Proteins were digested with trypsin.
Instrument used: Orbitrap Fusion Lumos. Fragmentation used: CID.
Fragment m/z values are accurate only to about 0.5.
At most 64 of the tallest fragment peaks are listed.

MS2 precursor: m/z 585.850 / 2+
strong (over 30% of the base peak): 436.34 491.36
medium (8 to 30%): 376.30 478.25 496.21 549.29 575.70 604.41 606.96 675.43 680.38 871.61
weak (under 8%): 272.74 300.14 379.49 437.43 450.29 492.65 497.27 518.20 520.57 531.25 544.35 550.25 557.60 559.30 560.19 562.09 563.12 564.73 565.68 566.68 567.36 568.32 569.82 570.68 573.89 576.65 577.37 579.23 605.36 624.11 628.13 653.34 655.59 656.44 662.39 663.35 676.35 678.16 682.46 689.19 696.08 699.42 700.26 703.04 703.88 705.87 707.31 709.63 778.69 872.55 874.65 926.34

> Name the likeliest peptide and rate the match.
EGLPVALDK[+229.1629] [very strong, 99%]

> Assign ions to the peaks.
- y1, 376.30
- y2, 491.36
- y3, 604.41
- y4, 675.43
- y6, 871.61
- y6^2, 436.34
- b3, 300.14
- b5, 496.21
- b6, 567.36
- b7, 680.38
- b5-H2O, 478.25
- b6-H2O, 549.29
- b7-H2O, 662.39
- b5 isotope, 497.27
- b6-H2O isotope, 550.25
- y3 isotope, 605.36
- b7-H2O isotope, 663.35
- y4 isotope, 676.35
- y6 isotope, 872.55

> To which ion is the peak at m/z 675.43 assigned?
The peak at m/z 675.43 belongs to y4, i.e. the last 4 residues (ALDK), charge 1+.

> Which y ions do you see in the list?
y1, y2, y3, y4 and y6.

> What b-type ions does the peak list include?
b3, b5, b6 and b7.